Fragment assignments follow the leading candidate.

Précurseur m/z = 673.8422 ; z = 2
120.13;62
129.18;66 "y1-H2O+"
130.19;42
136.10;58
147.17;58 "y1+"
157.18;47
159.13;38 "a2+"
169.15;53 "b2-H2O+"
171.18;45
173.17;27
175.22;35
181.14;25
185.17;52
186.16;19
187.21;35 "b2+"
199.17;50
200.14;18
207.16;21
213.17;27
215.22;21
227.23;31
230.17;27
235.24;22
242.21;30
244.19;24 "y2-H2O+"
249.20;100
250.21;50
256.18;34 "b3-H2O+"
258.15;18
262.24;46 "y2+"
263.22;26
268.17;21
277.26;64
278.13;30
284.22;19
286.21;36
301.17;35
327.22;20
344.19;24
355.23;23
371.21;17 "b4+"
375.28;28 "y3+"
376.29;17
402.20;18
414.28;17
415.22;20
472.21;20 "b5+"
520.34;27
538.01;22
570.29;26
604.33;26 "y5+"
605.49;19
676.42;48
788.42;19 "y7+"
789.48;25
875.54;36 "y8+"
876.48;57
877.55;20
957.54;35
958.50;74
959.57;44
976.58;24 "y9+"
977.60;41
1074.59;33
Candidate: VSSPTSLANDIDK
Probability correct: 0.99
Modifications: none
Molecular formula: C56H95N15O23
Cleavages seen: 8 of 12
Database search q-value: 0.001
Protein: Cytochrome b-c1 complex subunit 2, mitochondrial (552671, A0A7M7R8Q3)
Residues: 394-406
Order taken from the database: V1-S2, S3-P4, L7-A8, N9-D10

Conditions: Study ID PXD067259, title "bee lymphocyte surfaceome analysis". Source species: Apis mellifera. The protease used was trypsin. Which instrument and fragmentation? Orbitrap Exploris 240 and HCD. MS2 resolution: low (0.5 m/z tolerance).